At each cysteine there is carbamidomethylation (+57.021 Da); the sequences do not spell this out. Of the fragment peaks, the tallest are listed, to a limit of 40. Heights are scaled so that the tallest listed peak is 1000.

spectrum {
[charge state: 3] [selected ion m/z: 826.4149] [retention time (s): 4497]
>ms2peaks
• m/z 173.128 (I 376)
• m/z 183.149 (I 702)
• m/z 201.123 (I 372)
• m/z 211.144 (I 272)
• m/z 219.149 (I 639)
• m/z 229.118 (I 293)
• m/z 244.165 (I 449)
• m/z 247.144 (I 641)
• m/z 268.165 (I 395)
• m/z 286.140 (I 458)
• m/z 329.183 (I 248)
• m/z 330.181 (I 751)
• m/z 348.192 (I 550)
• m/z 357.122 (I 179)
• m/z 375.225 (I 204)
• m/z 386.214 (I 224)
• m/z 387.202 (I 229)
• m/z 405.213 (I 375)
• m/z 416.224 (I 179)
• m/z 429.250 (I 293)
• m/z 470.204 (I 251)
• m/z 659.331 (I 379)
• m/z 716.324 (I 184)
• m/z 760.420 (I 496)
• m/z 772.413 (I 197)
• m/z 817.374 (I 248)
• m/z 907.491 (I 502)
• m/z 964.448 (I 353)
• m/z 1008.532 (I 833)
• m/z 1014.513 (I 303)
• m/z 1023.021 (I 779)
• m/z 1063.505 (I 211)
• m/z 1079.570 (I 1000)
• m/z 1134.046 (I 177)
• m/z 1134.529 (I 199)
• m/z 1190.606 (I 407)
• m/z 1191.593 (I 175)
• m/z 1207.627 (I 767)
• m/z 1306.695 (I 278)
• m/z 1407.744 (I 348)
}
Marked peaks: 1023.021 = y18 2+; 286.140 = b3; 659.331 = y5; 201.123 = a2; 1014.513 = y8; 229.118 = b2; 386.214 = y3; 772.413 = y6
Top candidate: LDGFPPGRPSPDNLNQICLPNR
Estimated probability: 0.80
Runners-up: none
Measured neutral mass: 2476.223 Da

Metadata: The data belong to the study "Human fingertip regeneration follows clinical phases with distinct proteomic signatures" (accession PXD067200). Source organism: Homo sapiens. Wound fluid proteins separated by gel; gel regions excised, reduced, alkylated, in-gel trypsin digested; retention time peptide standards spiked; nano-LC with trap column, 90 min gradient; Q Exactive HF data-dependent acquisition, label-free. Sample details: material: wound fluid; clinical group: fingertip amputation wound; treatment: silicone finger cap. Protein digestion was performed with trypsin. Tandem mass spectra were obtained on Q Exactive HF.